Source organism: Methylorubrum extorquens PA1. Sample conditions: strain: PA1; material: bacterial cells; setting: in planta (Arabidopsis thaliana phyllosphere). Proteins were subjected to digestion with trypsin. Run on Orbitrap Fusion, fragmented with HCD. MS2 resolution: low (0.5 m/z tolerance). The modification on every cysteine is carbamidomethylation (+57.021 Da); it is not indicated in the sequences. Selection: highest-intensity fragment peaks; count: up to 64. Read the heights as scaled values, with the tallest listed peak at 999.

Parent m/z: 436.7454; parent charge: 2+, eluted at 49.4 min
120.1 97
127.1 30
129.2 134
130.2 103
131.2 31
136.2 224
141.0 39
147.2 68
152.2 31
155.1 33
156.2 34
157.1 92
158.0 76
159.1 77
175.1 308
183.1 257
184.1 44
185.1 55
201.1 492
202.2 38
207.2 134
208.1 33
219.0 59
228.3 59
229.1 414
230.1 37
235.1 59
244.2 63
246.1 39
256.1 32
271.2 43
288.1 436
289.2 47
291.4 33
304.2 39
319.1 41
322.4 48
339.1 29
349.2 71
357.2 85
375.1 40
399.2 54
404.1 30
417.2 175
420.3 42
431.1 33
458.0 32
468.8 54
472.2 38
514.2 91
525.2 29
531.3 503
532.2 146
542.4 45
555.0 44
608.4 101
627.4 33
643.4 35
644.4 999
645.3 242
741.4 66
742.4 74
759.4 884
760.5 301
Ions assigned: 157.1: y1-H2O, 175.1: y1, 201.1: a2, 229.1: b2, 271.2: y2-NH3, 288.1: y2, 417.2: y3, 514.2: y4-NH3, 531.3: y4, 532.2: y4 isotope, 627.4: y5-NH3, 644.4: y5, 645.3: y5 isotope, 741.4: y6-H2O, 742.4: y6-NH3, 759.4: y6, 760.5: y6 isotope
Putative peptide: IDLNELR
Posterior probability: 80%
Other candidates: LDLNELR (confidence 20%)
Leucine and isoleucine cannot be told apart here.